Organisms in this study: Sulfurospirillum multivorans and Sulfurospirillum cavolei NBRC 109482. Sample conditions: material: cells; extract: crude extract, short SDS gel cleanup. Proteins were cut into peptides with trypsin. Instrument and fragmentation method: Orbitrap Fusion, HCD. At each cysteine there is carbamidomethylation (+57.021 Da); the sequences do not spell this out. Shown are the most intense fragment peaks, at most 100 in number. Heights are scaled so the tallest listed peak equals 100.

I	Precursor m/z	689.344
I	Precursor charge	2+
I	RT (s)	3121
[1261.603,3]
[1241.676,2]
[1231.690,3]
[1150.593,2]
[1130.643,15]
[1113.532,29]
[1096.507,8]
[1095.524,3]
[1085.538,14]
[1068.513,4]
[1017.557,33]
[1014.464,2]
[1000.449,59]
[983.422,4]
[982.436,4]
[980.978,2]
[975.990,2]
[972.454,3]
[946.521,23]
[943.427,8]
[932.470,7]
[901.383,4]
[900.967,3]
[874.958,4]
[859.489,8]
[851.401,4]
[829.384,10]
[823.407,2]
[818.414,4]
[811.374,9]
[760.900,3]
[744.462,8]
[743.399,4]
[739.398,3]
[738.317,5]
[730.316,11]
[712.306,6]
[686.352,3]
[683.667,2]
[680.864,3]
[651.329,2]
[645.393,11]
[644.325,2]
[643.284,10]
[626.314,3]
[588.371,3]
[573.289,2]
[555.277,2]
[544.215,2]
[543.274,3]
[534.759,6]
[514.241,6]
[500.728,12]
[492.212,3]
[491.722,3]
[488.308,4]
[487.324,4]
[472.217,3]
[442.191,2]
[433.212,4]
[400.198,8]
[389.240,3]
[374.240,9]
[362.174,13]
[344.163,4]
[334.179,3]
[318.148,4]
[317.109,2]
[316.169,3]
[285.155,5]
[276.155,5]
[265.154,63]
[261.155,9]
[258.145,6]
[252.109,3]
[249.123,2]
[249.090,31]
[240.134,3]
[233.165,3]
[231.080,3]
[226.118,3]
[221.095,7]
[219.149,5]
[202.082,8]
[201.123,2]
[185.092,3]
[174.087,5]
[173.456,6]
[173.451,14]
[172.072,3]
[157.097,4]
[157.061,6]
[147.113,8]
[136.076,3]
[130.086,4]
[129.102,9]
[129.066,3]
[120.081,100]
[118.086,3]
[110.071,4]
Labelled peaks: 118.086 = y1, 265.154 = y2, 400.198 = b3, 514.241 = b4, 643.284 = b5, 730.316 = b6, 829.384 = b7, 943.427 = b8, 472.217 = b8 2+, 1000.449 = b9, 500.728 = b9 2+, 1113.532 = b10, 712.306 = b6-H2O, 811.374 = b7-H2O, 982.436 = b9-H2O, 983.422 = b9-NH3, 491.722 = b9-H2O 2+, 492.212 = b9-NH3 2+, 1095.524 = b10-H2O, 1096.507 = b10-NH3, 972.454 = a9, 1085.538 = a10, 172.072 = internal NG, 252.109 = internal HN, 285.155 = internal NGL, 544.215 = internal YHNE, 110.071 = immonium H, 120.081 = immonium F, 136.076 = immonium Y
Peptide call: VYHNESVNGLFV
Assignment confidence: 0.99
Other possibilities: none
Modifications: none
Chemical formula: C63H92N16O19
Matched intensity: 50%
Cleavages seen: 9 of 11
From protein: Ribose-phosphate pyrophosphokinase (prs, A0AA86AJZ7)
Precursor neutral mass: 1376.673 Da
Order not shown by the fragments: V1-H3